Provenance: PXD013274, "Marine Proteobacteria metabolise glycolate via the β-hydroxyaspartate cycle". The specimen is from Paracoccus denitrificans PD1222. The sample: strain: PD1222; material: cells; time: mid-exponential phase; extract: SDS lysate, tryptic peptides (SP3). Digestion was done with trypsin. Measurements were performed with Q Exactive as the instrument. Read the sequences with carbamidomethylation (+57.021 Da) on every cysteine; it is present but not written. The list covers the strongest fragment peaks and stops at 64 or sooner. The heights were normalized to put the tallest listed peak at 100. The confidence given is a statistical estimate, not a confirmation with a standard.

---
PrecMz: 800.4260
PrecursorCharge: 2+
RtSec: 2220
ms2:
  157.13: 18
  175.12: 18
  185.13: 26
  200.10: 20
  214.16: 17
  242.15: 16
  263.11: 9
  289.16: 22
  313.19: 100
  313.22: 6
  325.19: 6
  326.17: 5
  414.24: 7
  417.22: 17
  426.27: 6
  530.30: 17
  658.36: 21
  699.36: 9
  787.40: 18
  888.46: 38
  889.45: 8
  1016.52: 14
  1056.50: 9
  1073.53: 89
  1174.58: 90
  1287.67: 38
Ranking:
#1 LAQLTGQTEQLQNR, firm
Mods: none; Chemical formula: C66H114N22O24; Calculated monoisotopic mass: 1598.8376 Da; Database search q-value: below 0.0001; Protein's organism: Paracoccus denitrificans; Order not fixed by the main ion series: L1-A2
Fragment assignments: 157.13 a2, 175.12 y1, 185.13 b2, 200.10 int. AQ, 214.16 int. QL-28, 242.15 int. QL, 289.16 y2, 313.19 b3, 414.24 int. AQLT, 417.22 y3, 426.27 b4, 530.30 y4, 658.36 y5, 699.36 y12-18^2+, 787.40 y6, 888.46 y7, 1016.52 y8, 1056.50 y9-17, 1073.53 y9, 1174.58 y10, 1287.67 y11